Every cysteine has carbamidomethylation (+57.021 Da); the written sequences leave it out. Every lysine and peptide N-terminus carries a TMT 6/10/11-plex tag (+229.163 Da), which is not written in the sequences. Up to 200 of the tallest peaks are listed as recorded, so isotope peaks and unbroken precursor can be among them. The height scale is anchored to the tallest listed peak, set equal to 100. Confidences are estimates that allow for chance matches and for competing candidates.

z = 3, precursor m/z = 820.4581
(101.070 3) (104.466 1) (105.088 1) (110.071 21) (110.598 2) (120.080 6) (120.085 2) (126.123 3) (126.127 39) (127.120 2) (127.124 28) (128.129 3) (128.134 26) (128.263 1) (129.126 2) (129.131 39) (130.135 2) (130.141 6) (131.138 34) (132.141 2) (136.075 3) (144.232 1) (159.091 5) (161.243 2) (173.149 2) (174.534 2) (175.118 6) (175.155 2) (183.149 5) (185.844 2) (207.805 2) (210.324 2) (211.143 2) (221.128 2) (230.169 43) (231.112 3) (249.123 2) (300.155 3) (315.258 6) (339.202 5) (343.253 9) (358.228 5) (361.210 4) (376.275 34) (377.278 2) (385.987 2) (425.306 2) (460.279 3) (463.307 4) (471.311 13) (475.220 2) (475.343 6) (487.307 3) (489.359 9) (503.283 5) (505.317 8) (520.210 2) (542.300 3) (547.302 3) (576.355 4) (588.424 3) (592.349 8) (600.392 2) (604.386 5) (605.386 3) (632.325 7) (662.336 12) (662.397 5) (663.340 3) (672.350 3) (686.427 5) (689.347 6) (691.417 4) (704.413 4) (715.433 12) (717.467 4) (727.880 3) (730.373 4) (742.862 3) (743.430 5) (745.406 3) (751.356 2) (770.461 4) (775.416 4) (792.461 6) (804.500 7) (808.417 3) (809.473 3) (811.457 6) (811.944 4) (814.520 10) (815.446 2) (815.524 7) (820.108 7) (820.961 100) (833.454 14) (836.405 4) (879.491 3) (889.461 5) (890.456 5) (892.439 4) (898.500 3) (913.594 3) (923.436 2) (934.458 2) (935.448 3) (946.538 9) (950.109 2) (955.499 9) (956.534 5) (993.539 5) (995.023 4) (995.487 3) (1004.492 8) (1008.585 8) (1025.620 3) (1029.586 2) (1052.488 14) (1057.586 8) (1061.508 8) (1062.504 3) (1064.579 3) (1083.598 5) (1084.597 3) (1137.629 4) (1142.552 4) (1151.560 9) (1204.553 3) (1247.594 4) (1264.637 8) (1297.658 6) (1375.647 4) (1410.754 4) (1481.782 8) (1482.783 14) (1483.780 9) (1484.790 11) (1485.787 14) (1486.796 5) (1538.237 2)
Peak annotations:
y1 376.275
y2 505.317
y3 592.349
y4 691.417
y5 792.461
y6 879.491
y7 993.539
y8 1064.579
y17++ 995.023
b1 358.228
b2 471.311
b4 715.433
b7 956.534
b8 1057.586
y2-H2O 487.307
a8 1029.586
PLQ internal 339.202
immonium Q 101.070
immonium F 120.080
intact tag 230.169
tag reporter 126.123
tag reporter 126.127
tag reporter 127.120
tag reporter 127.124
tag reporter 128.129
tag reporter 128.134
tag reporter 129.126
tag reporter 129.131
tag reporter 130.135
tag reporter 130.141
tag reporter 131.138
tag reporter iso1 132.141
y1 iso1 377.278
Call: QIPFPSGTPLQANSTVSEK 99%
Monoisotopic mass: 2458.3473 Da
Matched intensity: 38%
Taxon: Felis catus
Observed mass: 2458.352 Da
Stretches of unproven order: P3-F4, P5-G7, P9-Q11
Likely interfering peptide: AANDAGYFNNEM[+15.9949]VPIEVK, charge 3, m/z 819.42; its peaks: y2 475.343, y3 604.386, b5 672.350, y4 717.467, y5 814.520, b7 892.439, y6 913.594

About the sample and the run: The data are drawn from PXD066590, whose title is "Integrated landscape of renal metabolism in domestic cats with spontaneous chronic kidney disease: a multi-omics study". The sample was prepared from Felis catus. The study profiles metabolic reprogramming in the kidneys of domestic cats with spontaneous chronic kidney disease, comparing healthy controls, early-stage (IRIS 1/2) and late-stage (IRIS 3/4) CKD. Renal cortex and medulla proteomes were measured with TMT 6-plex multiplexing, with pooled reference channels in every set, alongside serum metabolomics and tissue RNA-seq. The sample: material: kidney cortex. The sample was digested using trypsin. Mass spectrometer: Orbitrap Fusion Lumos.